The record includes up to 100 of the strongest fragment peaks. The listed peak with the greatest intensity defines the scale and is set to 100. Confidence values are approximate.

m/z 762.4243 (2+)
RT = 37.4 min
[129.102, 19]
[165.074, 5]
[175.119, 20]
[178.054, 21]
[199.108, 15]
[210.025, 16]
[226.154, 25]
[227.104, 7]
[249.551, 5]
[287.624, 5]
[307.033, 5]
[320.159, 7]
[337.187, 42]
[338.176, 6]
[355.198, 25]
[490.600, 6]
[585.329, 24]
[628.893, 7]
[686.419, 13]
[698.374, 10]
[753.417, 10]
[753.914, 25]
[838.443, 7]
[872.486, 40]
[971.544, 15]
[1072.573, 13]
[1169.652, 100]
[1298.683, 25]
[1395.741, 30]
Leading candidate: KPEPTVGEGEVLIR (0.99)
Elemental formula: C67H114N18O22; Calculated monoisotopic mass: 1522.8355 Da; Error: -1.0 ppm; Share of listed intensity explained: 79%; Bonds covered: 7 of 13; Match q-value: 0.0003; Precursor neutral mass: 1522.834 Da; Stretches of unproven order: P4-T5, G7-E8, G9-I13
Ion assignments: 175.119 y_1 | 199.108 internal-PT | 226.154 b_2 | 227.104 internal-PE | 337.187 b_3-H2O | 338.176 b_3-NH3 | 355.198 b_3 | 585.329 y_11^2+ | 686.419 y_6 | 698.374 y_13^2+ | 753.417 prec-H2O^2+ | 753.914 prec-NH3^2+ | 872.486 y_8 | 971.544 y_9 | 1169.652 y_11 | 1298.683 y_12 | 1395.741 y_13

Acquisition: Protease for the digest: trypsin. Which instrument and fragmentation? Q Exactive and HCD.